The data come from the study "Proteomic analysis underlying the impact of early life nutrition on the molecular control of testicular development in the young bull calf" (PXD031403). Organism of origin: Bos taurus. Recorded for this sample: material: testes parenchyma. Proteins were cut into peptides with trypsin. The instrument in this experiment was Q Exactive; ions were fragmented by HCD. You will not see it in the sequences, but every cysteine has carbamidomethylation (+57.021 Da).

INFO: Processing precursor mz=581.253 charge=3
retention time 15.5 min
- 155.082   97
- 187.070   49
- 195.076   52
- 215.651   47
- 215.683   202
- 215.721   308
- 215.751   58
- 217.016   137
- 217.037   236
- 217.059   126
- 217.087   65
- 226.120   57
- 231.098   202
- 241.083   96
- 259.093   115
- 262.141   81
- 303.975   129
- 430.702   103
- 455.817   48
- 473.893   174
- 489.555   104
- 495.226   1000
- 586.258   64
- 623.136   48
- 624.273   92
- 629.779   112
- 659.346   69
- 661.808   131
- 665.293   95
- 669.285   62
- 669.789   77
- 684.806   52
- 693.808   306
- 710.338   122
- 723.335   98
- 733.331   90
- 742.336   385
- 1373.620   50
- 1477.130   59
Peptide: EEPGASSSHHGSM[Oxidation]GLDK 99%
Chemical formula: C69H108N22O29S | Matched intensity: 58%
Assigned peaks:
- y2, 262.141
- y7, 723.335
- y8^2+, 430.702
- y11^2+, 586.258
- y12^2+, 629.779
- y13^2+, 665.293
- y14^2+, 693.808
- y15^2+, 742.336
- y15^3+, 495.226
- b2, 259.093
- y14-64^2+, 661.808
- y14-18^2+, 684.806
- y15-64^2+, 710.338
- y15-18^2+, 733.331
- b2-18, 241.083
- a2, 231.098
- internal-PGA, 226.120